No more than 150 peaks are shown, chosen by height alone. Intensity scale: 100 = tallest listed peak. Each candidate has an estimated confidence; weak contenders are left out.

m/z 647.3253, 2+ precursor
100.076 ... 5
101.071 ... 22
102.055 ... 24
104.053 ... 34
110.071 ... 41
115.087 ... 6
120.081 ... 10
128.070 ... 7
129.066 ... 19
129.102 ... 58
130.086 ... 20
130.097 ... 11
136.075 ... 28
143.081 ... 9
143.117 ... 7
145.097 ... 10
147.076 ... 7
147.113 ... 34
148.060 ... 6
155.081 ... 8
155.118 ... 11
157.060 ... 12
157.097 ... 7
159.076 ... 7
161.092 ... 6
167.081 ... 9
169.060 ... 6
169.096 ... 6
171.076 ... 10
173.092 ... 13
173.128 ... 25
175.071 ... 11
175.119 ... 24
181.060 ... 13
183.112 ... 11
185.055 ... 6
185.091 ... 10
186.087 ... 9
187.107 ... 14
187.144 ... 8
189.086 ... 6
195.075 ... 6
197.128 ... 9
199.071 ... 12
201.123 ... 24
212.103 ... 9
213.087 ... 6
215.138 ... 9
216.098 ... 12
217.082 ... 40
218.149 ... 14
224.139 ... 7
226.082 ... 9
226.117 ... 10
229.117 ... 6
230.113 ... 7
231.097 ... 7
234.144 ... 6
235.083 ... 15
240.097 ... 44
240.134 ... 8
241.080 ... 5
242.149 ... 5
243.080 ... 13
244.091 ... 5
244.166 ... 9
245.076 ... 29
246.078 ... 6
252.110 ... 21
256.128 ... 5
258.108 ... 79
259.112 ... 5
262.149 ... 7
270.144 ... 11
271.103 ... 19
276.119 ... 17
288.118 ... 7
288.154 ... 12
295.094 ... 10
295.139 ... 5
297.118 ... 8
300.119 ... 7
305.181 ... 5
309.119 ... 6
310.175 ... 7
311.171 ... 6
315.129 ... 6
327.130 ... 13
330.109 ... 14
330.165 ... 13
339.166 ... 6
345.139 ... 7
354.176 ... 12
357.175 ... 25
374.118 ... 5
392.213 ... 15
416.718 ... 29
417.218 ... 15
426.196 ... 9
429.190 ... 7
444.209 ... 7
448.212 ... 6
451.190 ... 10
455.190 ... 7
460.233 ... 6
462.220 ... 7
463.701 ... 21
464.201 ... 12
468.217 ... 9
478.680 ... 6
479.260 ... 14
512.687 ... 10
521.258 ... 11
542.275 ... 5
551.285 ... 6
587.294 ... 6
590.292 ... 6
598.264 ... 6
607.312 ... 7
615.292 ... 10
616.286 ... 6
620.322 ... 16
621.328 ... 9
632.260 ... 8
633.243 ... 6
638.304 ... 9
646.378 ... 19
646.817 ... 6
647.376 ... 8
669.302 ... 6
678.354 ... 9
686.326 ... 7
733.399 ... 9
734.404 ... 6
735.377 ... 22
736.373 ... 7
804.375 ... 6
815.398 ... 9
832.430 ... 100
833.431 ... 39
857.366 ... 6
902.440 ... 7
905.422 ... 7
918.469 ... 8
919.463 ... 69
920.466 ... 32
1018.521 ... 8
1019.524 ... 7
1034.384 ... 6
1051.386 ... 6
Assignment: SSTVSPGAQNFAK
Chance of being right: 99%
Other possibilities: nothing close
Monoisotopic mass: 1292.6361 Da
Precursor error: -0.0 ppm
Matched intensity: 40%
Cleavages seen: 10 of 12
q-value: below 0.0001
Observed mass: 1292.636 Da
Stretches of unproven order: N10-F11
Identified fragments: 101.071 immonium Q | 120.081 immonium F | 129.102 y1-18 | 130.086 y1-17 | 147.076 a2 | 147.113 y1 | 157.060 b2-18 | 175.071 b2 | 201.123 y2-17 | 218.149 y2 | 226.117 PGA internal | 258.108 b3-18 | 259.112 b3-18+i | 270.144 STV-18 internal | 276.119 b3 | 288.154 STV internal | 354.176 PGAQ internal | 357.175 b4-18 | 416.718 y8^2 | 417.218 y8^2+i | 444.209 b5-18 | 460.233 y9^2 | 462.220 b5 | 468.217 PGAQN internal | 479.260 y4 | 551.285 y11-18^2 | 590.292 y5-17 | 607.312 y5 | 616.286 b7 | 678.354 y6 | 735.377 y7 | 736.373 y7+i | 832.430 y8 | 833.431 y8+i | 902.440 y9-17 | 919.463 y9 | 920.466 y9+i | 1018.521 y10 | 1019.524 y10+i

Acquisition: Species of origin: Drosophila melanogaster. Digestion was done with trypsin. Instrument: Q Exactive; fragmentation: HCD.